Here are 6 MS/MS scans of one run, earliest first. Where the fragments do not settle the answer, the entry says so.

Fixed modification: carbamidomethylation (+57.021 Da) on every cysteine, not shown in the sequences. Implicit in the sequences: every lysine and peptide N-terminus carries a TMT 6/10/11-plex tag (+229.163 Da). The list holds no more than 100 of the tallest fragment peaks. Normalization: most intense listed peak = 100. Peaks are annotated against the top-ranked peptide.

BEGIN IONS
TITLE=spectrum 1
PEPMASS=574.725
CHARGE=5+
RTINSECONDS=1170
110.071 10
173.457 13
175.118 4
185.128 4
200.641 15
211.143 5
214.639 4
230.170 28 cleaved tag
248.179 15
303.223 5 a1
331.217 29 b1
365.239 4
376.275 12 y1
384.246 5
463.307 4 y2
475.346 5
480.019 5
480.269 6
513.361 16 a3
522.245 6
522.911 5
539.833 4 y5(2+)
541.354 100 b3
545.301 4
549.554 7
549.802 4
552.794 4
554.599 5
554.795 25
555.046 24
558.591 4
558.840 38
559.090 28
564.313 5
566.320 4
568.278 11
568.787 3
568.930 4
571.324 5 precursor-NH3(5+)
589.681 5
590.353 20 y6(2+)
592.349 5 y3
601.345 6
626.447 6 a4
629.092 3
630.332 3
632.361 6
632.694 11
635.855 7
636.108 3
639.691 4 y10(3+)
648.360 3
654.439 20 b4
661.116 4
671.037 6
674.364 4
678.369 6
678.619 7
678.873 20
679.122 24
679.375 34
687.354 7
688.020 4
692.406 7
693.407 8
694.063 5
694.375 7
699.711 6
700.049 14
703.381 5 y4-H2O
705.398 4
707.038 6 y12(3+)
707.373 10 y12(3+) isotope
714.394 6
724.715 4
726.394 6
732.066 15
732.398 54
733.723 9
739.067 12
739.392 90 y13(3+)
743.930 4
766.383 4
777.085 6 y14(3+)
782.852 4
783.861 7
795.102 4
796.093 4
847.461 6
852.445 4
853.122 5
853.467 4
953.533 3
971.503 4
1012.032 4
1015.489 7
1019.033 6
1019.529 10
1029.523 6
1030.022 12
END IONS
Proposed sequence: TPLIPSDEKNDTKEESK with a sodium ion in place of a proton (+21.982 Da) (unlocalised)
How sure: 0.90
Measured neutral mass: 2868.589 Da

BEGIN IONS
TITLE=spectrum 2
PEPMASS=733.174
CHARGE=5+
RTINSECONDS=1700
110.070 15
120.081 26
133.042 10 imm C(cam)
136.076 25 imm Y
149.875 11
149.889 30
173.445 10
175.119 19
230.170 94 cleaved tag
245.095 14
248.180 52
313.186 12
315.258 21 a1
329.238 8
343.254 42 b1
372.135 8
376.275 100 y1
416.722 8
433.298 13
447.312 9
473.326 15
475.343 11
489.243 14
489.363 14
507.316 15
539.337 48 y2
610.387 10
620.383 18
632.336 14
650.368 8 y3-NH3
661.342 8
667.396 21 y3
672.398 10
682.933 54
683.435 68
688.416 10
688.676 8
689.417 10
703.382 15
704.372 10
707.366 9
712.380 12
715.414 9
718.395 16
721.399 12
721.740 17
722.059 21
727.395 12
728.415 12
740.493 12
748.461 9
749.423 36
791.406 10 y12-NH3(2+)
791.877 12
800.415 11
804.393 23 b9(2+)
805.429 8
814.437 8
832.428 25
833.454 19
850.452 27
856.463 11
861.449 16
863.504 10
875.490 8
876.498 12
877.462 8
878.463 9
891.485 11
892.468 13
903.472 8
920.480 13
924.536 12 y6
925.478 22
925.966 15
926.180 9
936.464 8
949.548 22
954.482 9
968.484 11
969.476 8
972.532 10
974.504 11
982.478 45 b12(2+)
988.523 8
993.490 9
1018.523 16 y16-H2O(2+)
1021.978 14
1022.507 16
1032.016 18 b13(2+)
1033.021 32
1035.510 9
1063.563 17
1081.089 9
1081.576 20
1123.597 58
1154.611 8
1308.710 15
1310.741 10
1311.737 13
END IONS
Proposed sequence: LCEAECEKELENVPM[+15.9949]VTTESGLQYK via the M+1 peak
How sure: 0.90
Chemical formula: C148[13C]12H261N34[15N]3O53S3
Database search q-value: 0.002
Measured neutral mass: 3660.834 Da (M+1 peak)

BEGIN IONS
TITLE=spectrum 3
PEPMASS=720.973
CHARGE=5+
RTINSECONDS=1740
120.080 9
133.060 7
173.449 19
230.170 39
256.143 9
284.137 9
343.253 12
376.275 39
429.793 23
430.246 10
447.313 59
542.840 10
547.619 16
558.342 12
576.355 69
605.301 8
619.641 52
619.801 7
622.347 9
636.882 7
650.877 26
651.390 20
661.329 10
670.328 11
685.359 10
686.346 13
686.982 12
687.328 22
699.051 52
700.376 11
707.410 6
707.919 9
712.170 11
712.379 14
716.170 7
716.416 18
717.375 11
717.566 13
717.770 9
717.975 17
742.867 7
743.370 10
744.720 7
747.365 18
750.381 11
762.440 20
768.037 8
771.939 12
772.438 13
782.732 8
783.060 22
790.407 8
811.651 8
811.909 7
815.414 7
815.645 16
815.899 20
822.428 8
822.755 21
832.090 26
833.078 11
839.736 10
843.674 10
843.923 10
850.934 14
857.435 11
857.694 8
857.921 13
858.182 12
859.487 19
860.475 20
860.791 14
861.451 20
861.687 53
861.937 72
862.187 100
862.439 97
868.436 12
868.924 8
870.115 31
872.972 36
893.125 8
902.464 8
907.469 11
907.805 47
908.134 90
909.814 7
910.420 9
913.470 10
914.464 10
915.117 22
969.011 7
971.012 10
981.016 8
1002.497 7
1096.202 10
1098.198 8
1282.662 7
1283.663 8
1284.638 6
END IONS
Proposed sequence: unidentified
Measured neutral mass: 3599.829 Da

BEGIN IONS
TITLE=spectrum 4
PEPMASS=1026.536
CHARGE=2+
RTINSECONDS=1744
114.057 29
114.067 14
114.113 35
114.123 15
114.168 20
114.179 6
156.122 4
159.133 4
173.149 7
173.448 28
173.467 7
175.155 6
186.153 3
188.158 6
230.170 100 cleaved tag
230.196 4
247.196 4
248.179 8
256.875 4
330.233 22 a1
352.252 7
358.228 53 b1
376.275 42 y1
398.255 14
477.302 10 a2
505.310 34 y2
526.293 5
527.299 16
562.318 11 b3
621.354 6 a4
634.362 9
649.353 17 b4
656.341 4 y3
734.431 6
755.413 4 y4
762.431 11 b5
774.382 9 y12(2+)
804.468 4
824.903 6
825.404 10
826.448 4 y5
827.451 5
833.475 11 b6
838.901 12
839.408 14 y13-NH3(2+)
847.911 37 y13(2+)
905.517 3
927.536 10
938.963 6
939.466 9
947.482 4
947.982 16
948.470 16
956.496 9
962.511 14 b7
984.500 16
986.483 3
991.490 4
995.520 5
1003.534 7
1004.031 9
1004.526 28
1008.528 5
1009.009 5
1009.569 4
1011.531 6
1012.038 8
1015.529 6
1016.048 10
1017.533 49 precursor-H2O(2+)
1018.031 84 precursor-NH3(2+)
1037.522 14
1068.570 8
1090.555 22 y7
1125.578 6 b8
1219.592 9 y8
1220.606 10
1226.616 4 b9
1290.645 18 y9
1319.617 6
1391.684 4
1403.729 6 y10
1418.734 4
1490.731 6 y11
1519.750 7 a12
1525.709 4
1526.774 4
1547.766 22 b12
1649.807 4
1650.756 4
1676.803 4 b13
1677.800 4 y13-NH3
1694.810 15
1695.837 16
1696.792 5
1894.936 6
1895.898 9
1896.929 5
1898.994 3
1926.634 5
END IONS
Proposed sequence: QFGSLAEYTAVEEK plus a sodium ion in place of a proton (+21.982 Da), site not determined
How sure: 0.90
Measured neutral mass: 2051.057 Da

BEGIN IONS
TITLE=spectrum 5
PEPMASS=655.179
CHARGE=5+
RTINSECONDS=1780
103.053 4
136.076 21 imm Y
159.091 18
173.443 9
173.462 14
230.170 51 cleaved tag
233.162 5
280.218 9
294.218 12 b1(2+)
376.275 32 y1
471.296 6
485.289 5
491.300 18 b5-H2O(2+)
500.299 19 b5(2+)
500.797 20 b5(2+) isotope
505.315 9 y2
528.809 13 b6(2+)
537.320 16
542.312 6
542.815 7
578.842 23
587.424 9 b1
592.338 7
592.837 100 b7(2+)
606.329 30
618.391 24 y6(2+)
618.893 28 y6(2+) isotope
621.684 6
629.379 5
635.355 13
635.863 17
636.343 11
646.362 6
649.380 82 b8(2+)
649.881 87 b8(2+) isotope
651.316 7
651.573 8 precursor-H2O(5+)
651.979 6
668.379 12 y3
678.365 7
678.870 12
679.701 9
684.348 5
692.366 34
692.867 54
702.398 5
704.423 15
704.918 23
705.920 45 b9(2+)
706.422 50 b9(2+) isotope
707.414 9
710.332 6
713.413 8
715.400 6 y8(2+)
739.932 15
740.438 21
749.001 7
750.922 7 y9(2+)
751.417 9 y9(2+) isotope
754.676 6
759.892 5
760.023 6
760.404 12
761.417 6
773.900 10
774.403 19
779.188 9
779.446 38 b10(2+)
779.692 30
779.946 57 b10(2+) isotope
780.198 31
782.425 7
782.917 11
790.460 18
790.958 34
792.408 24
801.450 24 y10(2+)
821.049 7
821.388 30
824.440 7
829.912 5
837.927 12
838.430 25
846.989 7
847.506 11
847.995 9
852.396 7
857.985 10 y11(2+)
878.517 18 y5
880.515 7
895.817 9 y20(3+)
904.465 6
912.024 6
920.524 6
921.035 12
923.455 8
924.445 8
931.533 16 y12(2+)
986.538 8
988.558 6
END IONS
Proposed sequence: KPAEDGQLIFLTAGDKPLYEK, carrying a sodium ion in place of a proton (+21.982 Da) at an undetermined site
How sure: 0.90
Measured neutral mass: 3270.859 Da

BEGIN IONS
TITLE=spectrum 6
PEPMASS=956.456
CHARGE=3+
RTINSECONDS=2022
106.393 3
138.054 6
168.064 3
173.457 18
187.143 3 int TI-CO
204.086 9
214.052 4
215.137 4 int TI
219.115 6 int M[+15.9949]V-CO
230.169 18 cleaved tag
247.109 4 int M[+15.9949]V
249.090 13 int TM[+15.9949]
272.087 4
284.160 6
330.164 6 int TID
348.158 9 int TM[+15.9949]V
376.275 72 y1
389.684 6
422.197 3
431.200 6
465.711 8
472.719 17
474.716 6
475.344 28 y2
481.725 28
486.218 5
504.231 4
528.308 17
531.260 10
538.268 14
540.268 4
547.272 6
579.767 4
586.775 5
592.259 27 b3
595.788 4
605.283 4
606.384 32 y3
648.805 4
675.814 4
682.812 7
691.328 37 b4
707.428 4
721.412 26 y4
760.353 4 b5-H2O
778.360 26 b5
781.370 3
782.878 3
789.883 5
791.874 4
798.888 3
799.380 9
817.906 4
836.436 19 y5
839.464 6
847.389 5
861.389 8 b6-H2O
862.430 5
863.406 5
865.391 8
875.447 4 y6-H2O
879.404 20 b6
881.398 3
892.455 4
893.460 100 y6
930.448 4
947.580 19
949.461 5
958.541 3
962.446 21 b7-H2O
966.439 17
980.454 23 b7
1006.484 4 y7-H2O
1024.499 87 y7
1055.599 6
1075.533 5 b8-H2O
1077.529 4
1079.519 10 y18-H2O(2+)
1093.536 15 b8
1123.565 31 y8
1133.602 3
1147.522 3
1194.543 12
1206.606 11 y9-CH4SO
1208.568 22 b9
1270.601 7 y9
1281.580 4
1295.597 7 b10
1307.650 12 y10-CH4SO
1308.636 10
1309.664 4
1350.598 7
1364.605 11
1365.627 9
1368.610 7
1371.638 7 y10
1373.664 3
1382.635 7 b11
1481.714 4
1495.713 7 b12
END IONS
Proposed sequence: CSDVSTTIDSSLTM[+15.9949]VMGDDMVK via the M+1 peak
How sure: 0.99
Chemical formula: C111[13C]8H202N26[15N]2O44S4
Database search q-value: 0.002
Measured neutral mass: 2866.346 Da (M+1 peak)

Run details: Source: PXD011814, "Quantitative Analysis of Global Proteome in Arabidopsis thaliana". Origin (species): Arabidopsis thaliana. Proteolytic enzyme: trypsin. These are HCD spectra acquired on Q Exactive.